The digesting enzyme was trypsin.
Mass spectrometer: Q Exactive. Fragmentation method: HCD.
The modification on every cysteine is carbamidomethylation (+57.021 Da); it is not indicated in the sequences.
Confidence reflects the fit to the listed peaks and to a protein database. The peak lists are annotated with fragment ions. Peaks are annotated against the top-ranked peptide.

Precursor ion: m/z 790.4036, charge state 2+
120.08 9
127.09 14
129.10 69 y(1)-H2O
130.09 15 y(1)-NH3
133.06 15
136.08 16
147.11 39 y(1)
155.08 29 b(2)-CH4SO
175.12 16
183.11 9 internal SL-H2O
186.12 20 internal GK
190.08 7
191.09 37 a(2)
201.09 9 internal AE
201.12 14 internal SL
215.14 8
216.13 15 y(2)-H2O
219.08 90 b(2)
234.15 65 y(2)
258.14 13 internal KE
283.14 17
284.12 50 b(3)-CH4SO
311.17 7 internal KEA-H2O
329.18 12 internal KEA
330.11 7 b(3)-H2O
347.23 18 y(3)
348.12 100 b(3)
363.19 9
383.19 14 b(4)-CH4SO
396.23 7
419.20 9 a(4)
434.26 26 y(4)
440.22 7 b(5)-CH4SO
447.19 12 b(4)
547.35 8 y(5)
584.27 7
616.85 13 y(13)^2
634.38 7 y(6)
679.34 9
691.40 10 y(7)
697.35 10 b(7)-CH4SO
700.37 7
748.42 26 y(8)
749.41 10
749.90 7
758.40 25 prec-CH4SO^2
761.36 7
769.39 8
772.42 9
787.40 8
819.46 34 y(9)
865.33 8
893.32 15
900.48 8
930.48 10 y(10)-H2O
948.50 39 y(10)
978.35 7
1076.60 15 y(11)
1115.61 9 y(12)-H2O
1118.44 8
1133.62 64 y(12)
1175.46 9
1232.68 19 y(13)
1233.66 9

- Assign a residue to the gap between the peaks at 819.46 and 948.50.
  The gap comes to 129.04. The residue that fits is glutamate (E), residue mass 129.04.

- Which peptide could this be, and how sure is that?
  M[Oxidation]AEVGKEAGGSLSLSK
How sure: high

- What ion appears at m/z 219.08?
  At m/z 219.08 the ion is b(2), which denotes the first 2 residues (MA), charge 1+.

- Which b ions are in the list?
  b2, b3 and b4.